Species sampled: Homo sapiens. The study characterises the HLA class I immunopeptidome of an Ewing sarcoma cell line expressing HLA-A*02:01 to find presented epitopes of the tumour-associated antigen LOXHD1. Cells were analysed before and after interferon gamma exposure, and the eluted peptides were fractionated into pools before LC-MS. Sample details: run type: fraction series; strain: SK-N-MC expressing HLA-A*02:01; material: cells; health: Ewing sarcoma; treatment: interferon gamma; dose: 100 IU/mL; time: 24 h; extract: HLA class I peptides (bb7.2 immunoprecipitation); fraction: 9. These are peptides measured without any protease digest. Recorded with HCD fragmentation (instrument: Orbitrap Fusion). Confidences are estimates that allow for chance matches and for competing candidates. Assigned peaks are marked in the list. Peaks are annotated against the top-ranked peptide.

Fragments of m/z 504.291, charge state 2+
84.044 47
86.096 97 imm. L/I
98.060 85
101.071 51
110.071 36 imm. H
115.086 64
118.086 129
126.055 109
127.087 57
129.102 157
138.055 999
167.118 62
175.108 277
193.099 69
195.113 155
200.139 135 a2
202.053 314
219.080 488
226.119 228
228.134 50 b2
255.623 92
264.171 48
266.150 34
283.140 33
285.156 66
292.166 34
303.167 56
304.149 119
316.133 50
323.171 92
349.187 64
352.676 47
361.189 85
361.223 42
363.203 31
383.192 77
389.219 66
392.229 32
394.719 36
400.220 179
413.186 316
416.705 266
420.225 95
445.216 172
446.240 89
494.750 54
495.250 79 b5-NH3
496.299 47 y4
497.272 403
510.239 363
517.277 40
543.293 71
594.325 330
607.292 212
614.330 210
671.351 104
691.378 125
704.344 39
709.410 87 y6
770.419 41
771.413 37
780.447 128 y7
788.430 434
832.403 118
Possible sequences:
  NLANVLHRA (confidence 0.90)
Modifications: none; Formula: C43H74N16O12; Calculated mass: 1006.5672 Da; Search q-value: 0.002; Protein match: Tetratricopeptide repeat protein 17 (TTC17, Q96AE7); Residues: 267-275; Species: Homo sapiens; Residues the ladder does not order: N1-L2, N4-V5, L6-A9
Probable co-eluting peptide: AM[Oxidation]PPPPPQGV [z=2] - y1 118.086, y2 175.108, b2 219.080, y3 303.167, b3 316.133, y4 400.220, b4 413.186, y5 497.272, b5 510.239, y6 594.325, b6 607.292, y7 691.378, b7 704.344, y8 788.430, b8 832.403